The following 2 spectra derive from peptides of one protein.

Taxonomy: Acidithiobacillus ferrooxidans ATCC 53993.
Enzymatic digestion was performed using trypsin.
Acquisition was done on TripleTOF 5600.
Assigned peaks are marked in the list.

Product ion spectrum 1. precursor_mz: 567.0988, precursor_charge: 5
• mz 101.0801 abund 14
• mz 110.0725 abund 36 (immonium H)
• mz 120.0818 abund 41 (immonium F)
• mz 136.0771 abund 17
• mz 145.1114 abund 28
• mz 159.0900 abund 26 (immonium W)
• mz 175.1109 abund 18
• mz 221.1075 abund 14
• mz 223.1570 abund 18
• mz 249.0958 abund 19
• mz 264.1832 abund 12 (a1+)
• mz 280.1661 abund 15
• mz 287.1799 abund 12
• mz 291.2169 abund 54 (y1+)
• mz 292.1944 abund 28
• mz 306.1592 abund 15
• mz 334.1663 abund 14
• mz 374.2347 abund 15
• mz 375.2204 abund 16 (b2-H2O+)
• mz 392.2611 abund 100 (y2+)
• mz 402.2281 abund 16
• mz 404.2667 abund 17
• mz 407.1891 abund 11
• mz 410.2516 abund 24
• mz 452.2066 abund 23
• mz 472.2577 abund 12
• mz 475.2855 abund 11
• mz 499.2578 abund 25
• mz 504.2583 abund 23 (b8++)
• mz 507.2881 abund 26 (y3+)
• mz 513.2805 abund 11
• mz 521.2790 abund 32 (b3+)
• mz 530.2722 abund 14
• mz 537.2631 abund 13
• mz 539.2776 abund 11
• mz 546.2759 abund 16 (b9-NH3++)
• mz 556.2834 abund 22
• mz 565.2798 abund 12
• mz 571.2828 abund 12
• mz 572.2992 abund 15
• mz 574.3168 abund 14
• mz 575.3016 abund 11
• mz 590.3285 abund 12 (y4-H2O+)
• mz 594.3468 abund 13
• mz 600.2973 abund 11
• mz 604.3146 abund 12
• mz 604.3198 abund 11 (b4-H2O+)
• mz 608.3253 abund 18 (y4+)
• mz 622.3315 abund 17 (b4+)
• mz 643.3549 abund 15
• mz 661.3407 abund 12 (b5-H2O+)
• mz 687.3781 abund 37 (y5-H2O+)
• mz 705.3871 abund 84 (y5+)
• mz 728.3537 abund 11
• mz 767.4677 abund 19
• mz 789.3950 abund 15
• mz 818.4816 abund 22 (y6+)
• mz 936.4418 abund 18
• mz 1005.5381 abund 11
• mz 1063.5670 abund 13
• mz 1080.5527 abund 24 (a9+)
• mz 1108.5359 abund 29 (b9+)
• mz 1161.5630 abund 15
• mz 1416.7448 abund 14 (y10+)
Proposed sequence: [iTRAQ4plex]-FTQTGDGRTPPIFWQHLPTDTK[iTRAQ4plex] [very strong]

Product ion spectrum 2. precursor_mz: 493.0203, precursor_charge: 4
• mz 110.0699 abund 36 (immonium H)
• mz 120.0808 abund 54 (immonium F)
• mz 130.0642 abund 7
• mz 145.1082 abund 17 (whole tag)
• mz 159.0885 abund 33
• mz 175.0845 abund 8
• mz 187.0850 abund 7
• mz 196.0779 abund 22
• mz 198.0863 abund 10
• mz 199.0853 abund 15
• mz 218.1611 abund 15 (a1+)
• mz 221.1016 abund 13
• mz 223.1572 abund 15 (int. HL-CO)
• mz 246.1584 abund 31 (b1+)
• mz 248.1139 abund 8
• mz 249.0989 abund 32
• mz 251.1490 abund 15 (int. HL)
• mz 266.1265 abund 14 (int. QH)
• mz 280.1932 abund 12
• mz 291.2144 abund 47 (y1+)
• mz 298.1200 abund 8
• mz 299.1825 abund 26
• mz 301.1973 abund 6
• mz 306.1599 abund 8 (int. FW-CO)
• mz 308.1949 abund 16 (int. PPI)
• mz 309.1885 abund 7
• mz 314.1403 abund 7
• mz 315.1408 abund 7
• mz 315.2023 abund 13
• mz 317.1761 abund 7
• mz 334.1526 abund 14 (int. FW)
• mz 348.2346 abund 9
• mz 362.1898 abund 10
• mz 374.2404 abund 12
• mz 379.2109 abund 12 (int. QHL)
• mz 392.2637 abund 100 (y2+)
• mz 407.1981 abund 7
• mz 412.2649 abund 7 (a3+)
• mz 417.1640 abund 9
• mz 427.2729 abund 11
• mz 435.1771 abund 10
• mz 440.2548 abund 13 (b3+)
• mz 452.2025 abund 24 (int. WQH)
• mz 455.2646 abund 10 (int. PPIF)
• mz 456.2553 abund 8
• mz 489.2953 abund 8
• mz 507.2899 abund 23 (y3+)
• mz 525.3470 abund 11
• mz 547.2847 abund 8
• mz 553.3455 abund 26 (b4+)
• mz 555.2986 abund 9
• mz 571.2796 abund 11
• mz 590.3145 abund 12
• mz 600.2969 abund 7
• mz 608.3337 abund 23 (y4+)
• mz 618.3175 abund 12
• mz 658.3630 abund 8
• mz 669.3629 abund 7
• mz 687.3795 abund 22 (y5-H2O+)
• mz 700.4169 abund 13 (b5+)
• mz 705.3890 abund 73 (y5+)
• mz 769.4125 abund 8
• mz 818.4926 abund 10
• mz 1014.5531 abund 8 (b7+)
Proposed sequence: [iTRAQ4plex]-TPPIFWQHLPTDTK[iTRAQ4plex] [very strong]

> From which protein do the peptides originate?
YbhB/YbcL family Raf kinase inhibitor-like protein (DN052_12595, A0A2W1KCW1).

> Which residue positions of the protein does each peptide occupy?
FTQTGDGRTPPIFWQHLPTDTK (21-42), TPPIFWQHLPTDTK (29-42).

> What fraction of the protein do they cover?
Sequence coverage is 12% (22 of 183 residues).